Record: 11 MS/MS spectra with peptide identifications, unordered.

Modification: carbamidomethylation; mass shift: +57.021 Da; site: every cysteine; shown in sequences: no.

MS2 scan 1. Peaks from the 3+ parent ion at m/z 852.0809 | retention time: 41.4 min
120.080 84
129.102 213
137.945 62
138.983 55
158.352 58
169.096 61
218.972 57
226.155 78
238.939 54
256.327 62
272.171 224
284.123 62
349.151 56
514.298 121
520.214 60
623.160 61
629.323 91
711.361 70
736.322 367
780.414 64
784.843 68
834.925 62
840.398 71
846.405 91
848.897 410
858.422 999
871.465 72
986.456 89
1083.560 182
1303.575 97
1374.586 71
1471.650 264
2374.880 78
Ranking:
- FGVWRPDPKPADSDDEIDIEPR (very likely, 90%)
Formula: C113H168N30O38 | Intensity explained: 74% | Backbone bonds with an ion: 8 of 21 | Protein match: P-granule-associated protein deps-1 (deps-1, Q9N303) | Taxon: Caenorhabditis elegans
Labelled peaks:
ion	m/z
b7	858.42
y15++	848.90
y13++	736.32
y13	1471.65
y2	272.17
b9	1083.56
y4	514.30
y11	1303.58
y5	629.32
parent-NH3+++	846.41
Imm-F	120.08
int PK	226.16
y7	871.47
y12	1374.59
y15-NH3++	840.40
int PAD	284.12
int PA	169.10

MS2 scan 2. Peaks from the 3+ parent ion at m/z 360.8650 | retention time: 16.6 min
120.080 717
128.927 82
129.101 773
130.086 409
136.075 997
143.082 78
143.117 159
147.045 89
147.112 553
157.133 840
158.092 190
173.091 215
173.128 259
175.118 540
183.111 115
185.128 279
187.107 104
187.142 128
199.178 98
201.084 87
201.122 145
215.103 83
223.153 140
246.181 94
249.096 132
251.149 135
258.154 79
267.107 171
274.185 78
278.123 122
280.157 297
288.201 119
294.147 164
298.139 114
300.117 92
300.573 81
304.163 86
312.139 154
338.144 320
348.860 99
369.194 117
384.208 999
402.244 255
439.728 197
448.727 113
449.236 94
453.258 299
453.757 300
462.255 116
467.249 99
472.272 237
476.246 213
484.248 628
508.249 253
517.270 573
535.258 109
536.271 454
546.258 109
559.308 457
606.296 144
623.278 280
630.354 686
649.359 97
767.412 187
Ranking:
- LAEHIDQVR (near certain, 99%)
Formula: C46H77N15O15 | Intensity explained: 36% | Backbone bonds with an ion: 8 of 8 | Protein match: ELKS/RAB6-interacting/CAST family member 2 (elks-1, O44490) | Taxon: Caenorhabditis elegans
Labelled peaks:
ion	m/z
y6++	384.21
a2	157.13
y5	630.35
y8++	484.25
y4	517.27
y1	175.12
int AEH	338.14
b2	185.13
y3	402.24
y7-H2O++	439.73
y1-NH3	158.09
y6	767.41
y7++	448.73
y2	274.19

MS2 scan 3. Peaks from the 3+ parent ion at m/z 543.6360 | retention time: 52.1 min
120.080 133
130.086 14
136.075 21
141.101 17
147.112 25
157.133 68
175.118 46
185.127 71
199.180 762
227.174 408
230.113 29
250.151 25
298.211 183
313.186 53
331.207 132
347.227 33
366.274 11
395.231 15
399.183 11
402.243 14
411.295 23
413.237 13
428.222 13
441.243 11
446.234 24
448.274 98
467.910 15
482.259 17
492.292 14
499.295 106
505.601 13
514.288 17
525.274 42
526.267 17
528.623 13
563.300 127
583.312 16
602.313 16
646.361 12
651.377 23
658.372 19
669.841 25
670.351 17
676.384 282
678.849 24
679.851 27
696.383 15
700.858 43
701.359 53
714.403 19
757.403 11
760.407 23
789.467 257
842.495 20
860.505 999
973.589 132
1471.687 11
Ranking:
- LAQIPAGFANFPAGVR (near certain, 99%)
Formula: C76H117N21O19 | Intensity explained: 16% | Backbone bonds with an ion: 10 of 15 | Protein match: Staphylococcal nuclease domain-containing protein 1 (tsn-1, Q19328) | Taxon: Caenorhabditis elegans
Labelled peaks:
ion	m/z
Imm-F	120.08
y3	331.21
y5	499.30
b2	185.13
a2	157.13
b3	313.19
y1	175.12
y5++	250.15
y7	760.41
b7	651.38
y14+++	482.26
y12++	602.31
y4	402.24
y6	646.36

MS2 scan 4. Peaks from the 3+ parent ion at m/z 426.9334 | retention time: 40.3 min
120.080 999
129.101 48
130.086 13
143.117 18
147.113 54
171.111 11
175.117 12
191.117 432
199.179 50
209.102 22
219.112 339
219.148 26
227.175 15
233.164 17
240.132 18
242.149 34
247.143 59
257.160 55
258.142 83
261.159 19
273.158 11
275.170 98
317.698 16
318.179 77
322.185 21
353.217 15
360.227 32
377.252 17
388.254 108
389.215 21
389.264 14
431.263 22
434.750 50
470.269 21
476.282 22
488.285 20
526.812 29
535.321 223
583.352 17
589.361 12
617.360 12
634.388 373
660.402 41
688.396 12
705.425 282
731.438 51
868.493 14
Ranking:
- LLLAHAALTSIR (very likely, 90%)
Formula: C58H103N17O15 | Intensity explained: 9% | Backbone bonds with an ion: 9 of 11 | Protein match: MICOS complex subunit MIC60-2 (immt-2, Q9XXN2) | Taxon: Caenorhabditis elegans
Labelled peaks:
ion	m/z
y7	731.44
a2	199.18
y8++	434.75
y6	660.40
y10++	526.81
y4	476.28
y9++	470.27
y6-NH3++	322.19
y11++	583.35
b2	227.18
y8	868.49
y5	589.36
y1	175.12

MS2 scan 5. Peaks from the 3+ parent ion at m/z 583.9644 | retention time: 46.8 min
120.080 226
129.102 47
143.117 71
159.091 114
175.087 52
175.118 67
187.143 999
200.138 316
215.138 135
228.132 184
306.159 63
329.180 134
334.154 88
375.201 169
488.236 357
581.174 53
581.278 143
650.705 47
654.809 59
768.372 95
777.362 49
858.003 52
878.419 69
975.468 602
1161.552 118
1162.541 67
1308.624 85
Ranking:
- TINIFWPTTEKEDR (near certain, 99%)
Formula: C79H120N20O25 | Intensity explained: 91% | Backbone bonds with an ion: 8 of 13 | Protein match: F-box domain-containing protein (pes-2.1, G5ECQ5) | Taxon: Caenorhabditis elegans
Labelled peaks:
ion	m/z
a2	187.14
y8	975.47
y8++	488.24
int IN-CO	200.14
Imm-F	120.08
int IN	228.13
int NIF	375.20
y9++	581.28
b2	215.14
b3	329.18
y9	1161.55
Imm-W	159.09
y12++	768.37
int FW	334.15
y10	1308.62
y7	878.42
y1	175.12
int FW-CO	306.16
y10++	654.81
y6	777.36

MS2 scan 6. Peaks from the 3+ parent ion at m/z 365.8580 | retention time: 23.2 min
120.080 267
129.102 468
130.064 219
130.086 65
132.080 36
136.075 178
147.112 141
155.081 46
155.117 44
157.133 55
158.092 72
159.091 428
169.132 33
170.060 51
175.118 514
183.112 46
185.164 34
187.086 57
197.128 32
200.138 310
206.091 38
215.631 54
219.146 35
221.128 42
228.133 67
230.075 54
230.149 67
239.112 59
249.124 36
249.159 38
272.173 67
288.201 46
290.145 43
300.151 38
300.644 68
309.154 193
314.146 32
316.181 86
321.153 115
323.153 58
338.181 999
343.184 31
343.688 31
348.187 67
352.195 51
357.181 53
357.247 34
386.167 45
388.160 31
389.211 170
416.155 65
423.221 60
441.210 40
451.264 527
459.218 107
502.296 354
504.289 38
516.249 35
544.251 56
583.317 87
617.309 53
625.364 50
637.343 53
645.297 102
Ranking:
- TKNDWIYR (near certain, 98%)
Formula: C50H74N14O14 | Intensity explained: 46% | Backbone bonds with an ion: 5 of 7 | Protein match: Poly [ADP-ribose] polymerase 1 (parp-1, Q9N4H4) | Taxon: Caenorhabditis elegans
Labelled peaks:
ion	m/z
y2	338.18
y3	451.26
y1	175.12
Imm-W	159.09
Imm-Y	136.08
y2-NH3	321.15
b4	459.22
b5	645.30
y1-NH3	158.09
b2	230.15
int NDW	416.16
b5++	323.15
int KNDW	544.25
int ND	230.08
y4	637.34
b4-H2O	441.21
b5-H2O++	314.15

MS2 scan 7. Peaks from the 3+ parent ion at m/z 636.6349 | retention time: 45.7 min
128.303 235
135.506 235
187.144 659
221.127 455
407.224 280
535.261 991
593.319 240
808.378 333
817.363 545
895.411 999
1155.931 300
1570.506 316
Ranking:
- TFSAHCLPVSCLSWSR (very likely, 90%)
Formula: C83H126N24O24S2 | Intensity explained: 59% | Backbone bonds with an ion: 4 of 15 | Protein match: Retinoblastoma-binding protein homolog 5 (rbbp-5, Q09309) | Taxon: Caenorhabditis elegans
Labelled peaks:
ion	m/z
y7	895.41
y4	535.26
b7	817.36
a2	221.13
y6	808.38

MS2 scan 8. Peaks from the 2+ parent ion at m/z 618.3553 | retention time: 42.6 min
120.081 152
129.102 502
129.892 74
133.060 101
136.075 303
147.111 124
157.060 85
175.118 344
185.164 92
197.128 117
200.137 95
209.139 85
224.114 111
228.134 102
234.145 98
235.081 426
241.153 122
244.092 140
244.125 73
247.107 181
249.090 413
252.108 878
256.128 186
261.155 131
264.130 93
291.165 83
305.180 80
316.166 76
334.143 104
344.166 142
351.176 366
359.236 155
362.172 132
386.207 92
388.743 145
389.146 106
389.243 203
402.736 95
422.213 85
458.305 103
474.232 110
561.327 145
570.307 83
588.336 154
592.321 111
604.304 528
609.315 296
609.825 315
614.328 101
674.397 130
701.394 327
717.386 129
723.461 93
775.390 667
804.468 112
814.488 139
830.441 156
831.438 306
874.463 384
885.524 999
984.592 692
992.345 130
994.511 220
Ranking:
- NHVALLQVWR (near certain, 99%)
Formula: C57H90N18O13 | Intensity explained: 33% | Backbone bonds with an ion: 5 of 9 | Protein match: Nuclear cap-binding protein subunit 1 (ncbp-1, O01763) | Taxon: Caenorhabditis elegans
Labelled peaks:
ion	m/z
y7	885.52
b2	252.11
y8	984.59
b2-NH3	235.08
b3	351.18
y1	175.12
y9++	561.33
y2-NH3	344.17
y6	814.49
a2	224.11
b4	422.21
y4-H2O	570.31

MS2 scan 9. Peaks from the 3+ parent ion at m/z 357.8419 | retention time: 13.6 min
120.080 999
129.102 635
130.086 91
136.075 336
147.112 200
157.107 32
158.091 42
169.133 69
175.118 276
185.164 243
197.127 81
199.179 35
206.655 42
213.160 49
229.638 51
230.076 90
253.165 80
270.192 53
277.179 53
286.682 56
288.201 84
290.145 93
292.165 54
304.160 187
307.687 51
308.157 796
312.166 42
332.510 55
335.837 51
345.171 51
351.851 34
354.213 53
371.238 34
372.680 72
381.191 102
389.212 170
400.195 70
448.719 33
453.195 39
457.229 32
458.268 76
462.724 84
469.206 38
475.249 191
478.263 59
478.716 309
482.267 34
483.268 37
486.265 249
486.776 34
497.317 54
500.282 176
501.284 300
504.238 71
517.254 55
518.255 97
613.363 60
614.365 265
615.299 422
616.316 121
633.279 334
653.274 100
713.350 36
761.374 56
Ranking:
- FYKEDVDR (near certain, 99%)
Formula: C48H70N12O16 | Intensity explained: 30% | Backbone bonds with an ion: 7 of 7 | Protein match: GPI inositol-deacylase (pgap-1, Q22561) | Taxon: Caenorhabditis elegans
Labelled peaks:
ion	m/z
Imm-F	120.08
Imm-Y	136.08
y5	633.28
y1	175.12
y3	389.21
y6++	381.19
y2	290.15
y7++	462.72
y6-NH3++	372.68
y4	504.24
y6	761.37
y1-NH3	158.09
y1-H2O	157.11

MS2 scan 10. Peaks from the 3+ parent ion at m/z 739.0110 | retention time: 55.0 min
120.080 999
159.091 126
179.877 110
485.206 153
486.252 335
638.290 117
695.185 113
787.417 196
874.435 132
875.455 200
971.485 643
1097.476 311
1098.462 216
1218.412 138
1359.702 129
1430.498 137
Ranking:
- LWSHNEDSQFPSFFAFQK (very likely, 90%)
Formula: C105H139N25O29 | Intensity explained: 71% | Backbone bonds with an ion: 5 of 17 | Protein match: Centromere/kinetochore protein zw10 homolog (czw-1, Q19642) | Taxon: Caenorhabditis elegans
Labelled peaks:
ion	m/z
Imm-F	120.08
y8	971.49
y8++	486.25
b9	1097.48
y6	787.42
b8++	485.21
y7	874.44
Imm-W	159.09

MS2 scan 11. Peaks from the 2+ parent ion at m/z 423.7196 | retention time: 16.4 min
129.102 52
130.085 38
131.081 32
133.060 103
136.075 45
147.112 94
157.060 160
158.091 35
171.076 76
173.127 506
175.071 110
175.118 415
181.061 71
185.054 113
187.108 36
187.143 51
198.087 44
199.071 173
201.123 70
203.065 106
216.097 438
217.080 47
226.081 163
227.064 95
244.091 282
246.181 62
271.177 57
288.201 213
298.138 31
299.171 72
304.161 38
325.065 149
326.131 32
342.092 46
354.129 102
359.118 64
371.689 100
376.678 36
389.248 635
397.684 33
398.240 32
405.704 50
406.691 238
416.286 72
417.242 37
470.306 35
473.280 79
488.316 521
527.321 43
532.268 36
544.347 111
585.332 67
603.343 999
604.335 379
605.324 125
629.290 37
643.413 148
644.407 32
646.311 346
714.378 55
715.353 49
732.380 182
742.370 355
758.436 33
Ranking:
- NEDVTLR (near certain, 99%)
Formula: C34H59N11O14 | Intensity explained: 54% | Backbone bonds with an ion: 6 of 6 | Protein match: Probable serine/threonine-protein phosphatase PP2A regulatory subunit (paa-1, Q09543) | Taxon: Caenorhabditis elegans
Labelled peaks:
ion	m/z
y5	603.34
y3	389.25
y4	488.32
int VT-CO	173.13
a2	216.10
y1	175.12
b2	244.09
y2	288.20
y6	732.38
b2-H2O	226.08
b2-NH3	227.06
int VT	201.12
y5-H2O	585.33
b3	359.12
y2-NH3	271.18
y6-H2O	714.38
y6-NH3	715.35
b3-NH3	342.09
y4-H2O	470.31
y1-NH3	158.09

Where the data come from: The sample was obtained from Caenorhabditis elegans. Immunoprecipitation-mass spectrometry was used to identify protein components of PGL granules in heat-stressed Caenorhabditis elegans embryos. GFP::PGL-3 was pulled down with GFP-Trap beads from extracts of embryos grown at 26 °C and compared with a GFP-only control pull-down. Peptides were produced with trypsin as the protease. Instrument: Orbitrap Exploris 480; fragmentation: HCD.